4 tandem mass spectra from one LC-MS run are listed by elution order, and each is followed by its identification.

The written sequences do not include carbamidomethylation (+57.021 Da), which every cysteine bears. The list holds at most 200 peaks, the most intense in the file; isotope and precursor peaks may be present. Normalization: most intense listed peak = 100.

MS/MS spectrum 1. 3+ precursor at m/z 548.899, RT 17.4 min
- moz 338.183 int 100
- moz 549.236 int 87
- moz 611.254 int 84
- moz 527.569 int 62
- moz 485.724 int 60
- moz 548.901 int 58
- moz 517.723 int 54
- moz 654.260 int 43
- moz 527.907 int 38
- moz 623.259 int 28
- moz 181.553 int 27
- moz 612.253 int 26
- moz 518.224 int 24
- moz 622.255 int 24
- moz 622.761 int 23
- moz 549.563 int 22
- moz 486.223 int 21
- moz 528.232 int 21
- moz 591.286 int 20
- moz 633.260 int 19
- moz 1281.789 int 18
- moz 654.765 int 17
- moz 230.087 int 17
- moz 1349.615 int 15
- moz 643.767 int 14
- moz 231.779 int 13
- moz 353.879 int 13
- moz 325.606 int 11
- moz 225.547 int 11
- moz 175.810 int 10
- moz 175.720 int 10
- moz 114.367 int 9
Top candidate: SRDHDYRDM(+15.99)DYR, probability 0.90
Fragment matches: y2 = 338.183; y7-CH4SO^2+ = 485.724; y7-CH4SO^2+ 13C = 486.223; y7^2+ = 517.723; y7^2+ 13C = 518.224; p-CH4SO^3+ = 527.569; p-CH4SO^3+ 13C = 527.907; p^3+ = 548.901; p^3+ 13C = 549.236; b5 = 611.254; b5 13C = 612.253; y9^2+ = 643.767; b10^2+ = 654.260; b10^2+ 13C = 654.765

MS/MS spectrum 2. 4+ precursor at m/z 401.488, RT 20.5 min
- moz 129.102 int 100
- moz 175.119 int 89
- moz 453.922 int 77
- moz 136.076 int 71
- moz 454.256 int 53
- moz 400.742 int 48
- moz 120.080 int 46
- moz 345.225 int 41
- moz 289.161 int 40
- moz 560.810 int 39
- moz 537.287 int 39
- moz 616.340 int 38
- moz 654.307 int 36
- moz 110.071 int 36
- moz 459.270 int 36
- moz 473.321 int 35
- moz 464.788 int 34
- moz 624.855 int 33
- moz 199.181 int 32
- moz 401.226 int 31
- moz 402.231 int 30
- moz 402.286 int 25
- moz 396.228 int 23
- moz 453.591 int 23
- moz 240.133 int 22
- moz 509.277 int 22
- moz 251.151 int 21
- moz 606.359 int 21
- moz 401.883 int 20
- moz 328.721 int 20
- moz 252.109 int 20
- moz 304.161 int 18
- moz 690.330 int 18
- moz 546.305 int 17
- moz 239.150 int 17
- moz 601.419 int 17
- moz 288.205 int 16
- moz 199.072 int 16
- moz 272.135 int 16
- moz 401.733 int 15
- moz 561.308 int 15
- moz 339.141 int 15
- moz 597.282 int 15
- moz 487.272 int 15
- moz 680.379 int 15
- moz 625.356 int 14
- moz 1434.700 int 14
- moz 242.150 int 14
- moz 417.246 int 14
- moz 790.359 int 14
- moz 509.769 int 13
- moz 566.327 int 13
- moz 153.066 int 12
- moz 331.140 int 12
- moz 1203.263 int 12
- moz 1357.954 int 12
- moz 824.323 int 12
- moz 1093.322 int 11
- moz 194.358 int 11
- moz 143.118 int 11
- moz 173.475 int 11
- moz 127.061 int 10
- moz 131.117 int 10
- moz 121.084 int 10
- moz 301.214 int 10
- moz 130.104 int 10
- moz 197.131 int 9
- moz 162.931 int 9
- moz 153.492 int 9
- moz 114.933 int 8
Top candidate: LLQKFNEEKKGIR, probability 0.99
Fragment matches: imm(F) = 120.080; imm(F) 13C = 121.084; y1 = 175.119; a2 = 199.181; y2 = 288.205; y5^2+ = 301.214; y3 = 345.225; y4 = 473.321; y8^2+ = 487.272; y9^2+ = 560.810; y9^2+ 13C = 561.308; y5 = 601.419; y10-NH3^2+ = 616.340; y10^2+ = 624.855; y10^2+ 13C = 625.356; y11-NH3^2+ = 680.379

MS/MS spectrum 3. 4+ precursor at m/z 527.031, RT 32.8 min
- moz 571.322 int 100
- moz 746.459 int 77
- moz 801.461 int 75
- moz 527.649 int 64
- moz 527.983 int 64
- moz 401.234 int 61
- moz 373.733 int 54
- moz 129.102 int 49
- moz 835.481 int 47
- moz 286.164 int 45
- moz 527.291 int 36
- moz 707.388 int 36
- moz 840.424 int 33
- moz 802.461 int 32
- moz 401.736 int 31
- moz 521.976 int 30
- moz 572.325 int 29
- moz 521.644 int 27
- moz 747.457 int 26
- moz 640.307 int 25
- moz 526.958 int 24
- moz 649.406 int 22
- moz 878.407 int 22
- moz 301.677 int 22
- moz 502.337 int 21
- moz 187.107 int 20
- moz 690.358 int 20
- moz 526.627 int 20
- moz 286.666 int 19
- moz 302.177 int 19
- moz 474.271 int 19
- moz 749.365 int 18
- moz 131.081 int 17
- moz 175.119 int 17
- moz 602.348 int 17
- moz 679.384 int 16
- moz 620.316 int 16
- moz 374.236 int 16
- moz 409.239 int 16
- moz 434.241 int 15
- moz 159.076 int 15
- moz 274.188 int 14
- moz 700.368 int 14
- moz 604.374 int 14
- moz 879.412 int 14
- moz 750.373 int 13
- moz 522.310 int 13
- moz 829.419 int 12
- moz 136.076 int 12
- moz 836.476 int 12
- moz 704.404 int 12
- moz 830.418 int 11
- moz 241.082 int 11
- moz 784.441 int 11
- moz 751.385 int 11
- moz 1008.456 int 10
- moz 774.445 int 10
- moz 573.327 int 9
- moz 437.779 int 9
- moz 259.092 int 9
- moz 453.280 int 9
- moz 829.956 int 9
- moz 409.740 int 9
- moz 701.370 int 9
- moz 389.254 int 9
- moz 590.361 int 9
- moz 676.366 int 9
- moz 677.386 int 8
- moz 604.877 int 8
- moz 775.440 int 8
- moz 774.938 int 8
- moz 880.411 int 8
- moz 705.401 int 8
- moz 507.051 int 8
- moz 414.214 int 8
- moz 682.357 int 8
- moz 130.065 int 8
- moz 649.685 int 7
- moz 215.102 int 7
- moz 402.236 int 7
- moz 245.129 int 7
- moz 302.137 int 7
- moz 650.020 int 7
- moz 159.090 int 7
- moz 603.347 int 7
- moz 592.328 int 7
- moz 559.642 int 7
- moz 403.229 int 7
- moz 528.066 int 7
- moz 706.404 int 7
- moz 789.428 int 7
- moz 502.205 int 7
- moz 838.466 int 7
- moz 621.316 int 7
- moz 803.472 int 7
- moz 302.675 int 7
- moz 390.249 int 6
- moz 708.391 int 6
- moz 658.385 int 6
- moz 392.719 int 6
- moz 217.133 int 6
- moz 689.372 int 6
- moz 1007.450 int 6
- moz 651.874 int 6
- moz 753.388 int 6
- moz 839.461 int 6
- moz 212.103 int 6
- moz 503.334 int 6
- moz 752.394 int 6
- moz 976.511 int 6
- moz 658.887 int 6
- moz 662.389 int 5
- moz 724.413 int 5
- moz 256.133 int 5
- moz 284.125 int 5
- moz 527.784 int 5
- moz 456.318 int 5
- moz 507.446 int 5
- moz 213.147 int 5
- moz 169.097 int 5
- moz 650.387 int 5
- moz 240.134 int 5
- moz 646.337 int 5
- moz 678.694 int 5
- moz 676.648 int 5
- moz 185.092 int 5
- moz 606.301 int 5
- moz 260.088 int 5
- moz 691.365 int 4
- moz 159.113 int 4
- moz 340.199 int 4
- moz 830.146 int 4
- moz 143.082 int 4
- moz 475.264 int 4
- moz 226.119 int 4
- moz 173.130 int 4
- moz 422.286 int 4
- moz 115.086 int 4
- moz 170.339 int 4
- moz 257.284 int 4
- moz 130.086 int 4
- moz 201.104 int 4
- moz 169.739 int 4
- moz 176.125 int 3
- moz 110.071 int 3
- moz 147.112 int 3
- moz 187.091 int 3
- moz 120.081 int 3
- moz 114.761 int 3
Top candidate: ASGDVQTMKISSVPNSLSKR, probability 0.99
Fragment matches: a2 = 131.081; b2 = 159.076; y1 = 175.119; internal-SGD = 260.088; y3 = 390.249; y7-NH3^2+ = 392.719; y7^2+ = 401.234; y7^2+ 13C = 401.736; y7^2+ 13C2 = 402.236; y4 = 503.334; y5 = 590.361; y16^3+ = 592.328; y18^3+ = 649.685; y18^3+ 13C = 650.020; y12^2+ = 658.385; y12^2+ 13C = 658.887; y19^3+ = 678.694; y6 = 704.404; y6 13C = 705.401; y6 13C2 = 706.404; b15-H2O^2+ = 749.365; y14^2+ = 774.445; y7-NH3 = 784.441; y7 = 801.461; y7 13C = 802.461; y7 13C2 = 803.472; y15-NH3^2+ = 829.956; y15^2+ = 838.466
Another precursor seems to contribute: KAAYWEEEPAEVR/3 at m/z 526.59, with y2 = 274.188; y3 = 403.229; b4 = 434.241; y4 = 474.271; y5 = 571.322; b5 = 620.316; y6 = 700.368; b7 = 878.407; b8 = 1007.450

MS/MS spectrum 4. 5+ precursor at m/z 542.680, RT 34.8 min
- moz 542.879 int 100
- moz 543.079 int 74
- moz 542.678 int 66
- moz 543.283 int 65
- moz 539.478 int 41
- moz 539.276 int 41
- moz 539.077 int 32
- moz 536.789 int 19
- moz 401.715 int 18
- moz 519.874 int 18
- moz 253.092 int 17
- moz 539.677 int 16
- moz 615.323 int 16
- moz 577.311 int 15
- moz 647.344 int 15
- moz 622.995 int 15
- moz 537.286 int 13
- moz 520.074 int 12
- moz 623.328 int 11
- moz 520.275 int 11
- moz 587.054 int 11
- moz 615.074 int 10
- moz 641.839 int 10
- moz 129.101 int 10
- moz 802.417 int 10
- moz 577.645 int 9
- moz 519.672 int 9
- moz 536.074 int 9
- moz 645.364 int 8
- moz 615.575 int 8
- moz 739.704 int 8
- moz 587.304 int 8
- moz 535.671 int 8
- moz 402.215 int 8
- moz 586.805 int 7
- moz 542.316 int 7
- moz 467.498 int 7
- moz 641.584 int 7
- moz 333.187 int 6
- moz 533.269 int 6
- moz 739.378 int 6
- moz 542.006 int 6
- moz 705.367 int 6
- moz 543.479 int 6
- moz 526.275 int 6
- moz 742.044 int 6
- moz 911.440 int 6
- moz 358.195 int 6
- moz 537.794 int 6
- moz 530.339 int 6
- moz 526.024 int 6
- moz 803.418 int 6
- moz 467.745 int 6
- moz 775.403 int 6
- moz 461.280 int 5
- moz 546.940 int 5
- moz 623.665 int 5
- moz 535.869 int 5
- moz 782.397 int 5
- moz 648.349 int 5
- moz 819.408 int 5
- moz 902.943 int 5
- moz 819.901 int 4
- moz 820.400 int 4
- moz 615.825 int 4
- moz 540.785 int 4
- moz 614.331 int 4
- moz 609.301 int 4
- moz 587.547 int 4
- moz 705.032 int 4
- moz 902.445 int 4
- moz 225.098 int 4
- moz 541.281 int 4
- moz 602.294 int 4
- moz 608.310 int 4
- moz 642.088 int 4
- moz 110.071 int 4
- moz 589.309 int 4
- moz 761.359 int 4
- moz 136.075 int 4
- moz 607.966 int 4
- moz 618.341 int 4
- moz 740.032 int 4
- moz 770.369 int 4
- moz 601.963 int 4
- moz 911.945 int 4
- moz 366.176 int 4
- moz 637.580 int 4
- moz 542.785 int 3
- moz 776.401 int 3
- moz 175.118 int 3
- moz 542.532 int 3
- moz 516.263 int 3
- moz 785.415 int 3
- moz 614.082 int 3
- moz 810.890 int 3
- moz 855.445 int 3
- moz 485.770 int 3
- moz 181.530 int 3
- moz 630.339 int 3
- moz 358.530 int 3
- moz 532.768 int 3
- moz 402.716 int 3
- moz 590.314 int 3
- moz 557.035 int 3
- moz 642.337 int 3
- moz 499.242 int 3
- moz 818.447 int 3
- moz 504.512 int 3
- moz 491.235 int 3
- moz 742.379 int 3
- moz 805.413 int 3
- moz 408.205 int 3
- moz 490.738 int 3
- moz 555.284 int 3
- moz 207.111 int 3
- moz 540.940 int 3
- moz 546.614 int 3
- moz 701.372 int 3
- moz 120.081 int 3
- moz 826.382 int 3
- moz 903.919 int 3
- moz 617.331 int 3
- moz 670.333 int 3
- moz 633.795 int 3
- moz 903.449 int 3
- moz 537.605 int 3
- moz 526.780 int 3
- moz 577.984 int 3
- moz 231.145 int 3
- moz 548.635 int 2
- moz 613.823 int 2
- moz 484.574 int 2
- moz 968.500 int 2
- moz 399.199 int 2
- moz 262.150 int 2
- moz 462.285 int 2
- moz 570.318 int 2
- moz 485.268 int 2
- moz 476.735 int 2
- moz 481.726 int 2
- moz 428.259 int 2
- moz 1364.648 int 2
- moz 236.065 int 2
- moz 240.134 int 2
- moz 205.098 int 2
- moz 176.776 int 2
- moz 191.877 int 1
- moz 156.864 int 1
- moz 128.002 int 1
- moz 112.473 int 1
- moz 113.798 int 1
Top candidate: DHIKDSFHSLRDSVPSLQGEKASR, probability 0.99
Fragment matches: imm(H) = 110.071; imm(F) = 120.081; y1 = 175.118; a2 = 225.098; y4^2+ = 231.145; b2 = 253.092; y2 = 262.150; y3 = 333.187; y10^3+ = 358.195; y10^3+ 13C = 358.530; b3 = 366.176; y4 = 461.280; y4 13C = 462.285; b8-H2O^2+ = 481.726; b12^3+ = 484.574; b8^2+ = 490.738; b8^2+ 13C = 491.235; y23^5+ = 519.672; y23^5+ 13C = 519.874; y23^5+ 13C2 = 520.074; y23^5+ 13C3 = 520.275; y10^2+ = 536.789; y10^2+ 13C = 537.286; p-H2O^5+ = 539.077; p-NH3^5+ = 539.276; p-NH3^5+ 13C = 539.478; p-NH3^5+ 13C2 = 539.677; p^5+ = 542.678; p^5+ 13C = 542.879; p^5+ 13C2 = 543.079; p^5+ 13C3 = 543.283; y16^3+ = 577.311; y16^3+ 13C = 577.645; y16^3+ 13C2 = 577.984; b16^3+ = 607.966; b5 = 609.301; y17^3+ = 622.995; y17^3+ 13C = 623.328; y17^3+ 13C2 = 623.665; y6 = 647.344; y6 13C = 648.349; y20^3+ = 739.378; b13-NH3^2+ = 761.359; y7 = 775.403; y7 13C = 776.401; b14-NH3^2+ = 810.890; b14^2+ = 819.408; b7-NH3 = 826.382; b16-H2O^2+ = 902.445; b16-H2O^2+ 13C = 902.943; b16-H2O^2+ 13C2 = 903.449; b16^2+ = 911.440; b16^2+ 13C = 911.945

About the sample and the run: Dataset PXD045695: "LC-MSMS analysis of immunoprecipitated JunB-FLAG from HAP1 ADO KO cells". Source organism: Homo sapiens. The study asks whether N-terminal cysteine proteins are acetylated by NatA or oxidised by the oxygen-sensing enzyme ADO. Here, FLAG-tagged JunB was immunoprecipitated from ADO knockout HAP1 cells treated with control siRNA or siRNA against NAA10 or NAA20, with two biological replicates each. The JunB N-terminal acetylation status was then determined by LC-MS/MS. The sample: strain: HAP1; material: cells; genotype: ADO knockout, transfected with JUNB-FLAG plasmid; health: chronic myelogenous leukemia derived cell line; treatment: non-targeting control siRNA; dose: 25 nM siRNA; medium: IMDM; extract: JUNB-FLAG immunoprecipitation (Flag-Trap), Arg-C digest. Instrument and fragmentation method: Orbitrap Eclipse, HCD.